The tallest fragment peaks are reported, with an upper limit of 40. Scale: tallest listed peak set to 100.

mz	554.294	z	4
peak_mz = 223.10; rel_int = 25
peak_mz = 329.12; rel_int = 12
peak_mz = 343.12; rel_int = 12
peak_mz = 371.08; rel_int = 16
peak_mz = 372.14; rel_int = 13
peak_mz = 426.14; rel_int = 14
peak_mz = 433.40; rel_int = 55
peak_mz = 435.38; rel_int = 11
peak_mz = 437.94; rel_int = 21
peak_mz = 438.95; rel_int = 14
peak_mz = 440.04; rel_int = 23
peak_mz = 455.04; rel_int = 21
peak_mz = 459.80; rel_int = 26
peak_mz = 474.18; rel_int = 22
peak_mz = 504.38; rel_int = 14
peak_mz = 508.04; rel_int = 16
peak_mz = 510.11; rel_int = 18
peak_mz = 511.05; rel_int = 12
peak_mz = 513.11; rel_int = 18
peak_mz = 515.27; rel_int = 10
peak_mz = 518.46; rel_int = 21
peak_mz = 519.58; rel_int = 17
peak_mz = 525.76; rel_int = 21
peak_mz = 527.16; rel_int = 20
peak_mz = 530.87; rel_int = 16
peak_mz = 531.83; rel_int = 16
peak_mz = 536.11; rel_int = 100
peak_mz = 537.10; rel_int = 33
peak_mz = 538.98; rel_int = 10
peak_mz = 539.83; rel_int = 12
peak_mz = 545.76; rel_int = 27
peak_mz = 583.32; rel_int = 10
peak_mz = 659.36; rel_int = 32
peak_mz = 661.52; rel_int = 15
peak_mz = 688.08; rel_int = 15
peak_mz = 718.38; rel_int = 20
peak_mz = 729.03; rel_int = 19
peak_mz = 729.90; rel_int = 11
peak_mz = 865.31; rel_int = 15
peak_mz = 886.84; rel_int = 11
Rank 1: AIAHPYSQALIQYVC(+57.02)GLGPR - 90%
Modified residues: carbamidomethylation on C15 | Chemical formula: C100H156N28O27S | Calculated mass: 2213.1415 Da | Matched intensity: 13% | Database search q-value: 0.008 | Taxon: Homo sapiens | Neutral mass: 2213.147 Da
Peak identities: 329.12 -> y3 | 527.16 -> b10^2 | 583.32 -> b11^2 | 659.36 -> y6 | 729.03 -> b13^2 | 886.84 -> b16^2

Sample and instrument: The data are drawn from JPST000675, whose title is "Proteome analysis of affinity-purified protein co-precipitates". This sample is of Homo sapiens origin. Sample conditions: strain: HEK293T; material: nucleosome/chromatin fraction; extract: affinity purification. The proteins were cleaved with trypsin. The fragment scans are low resolution (about ±0.5 m/z).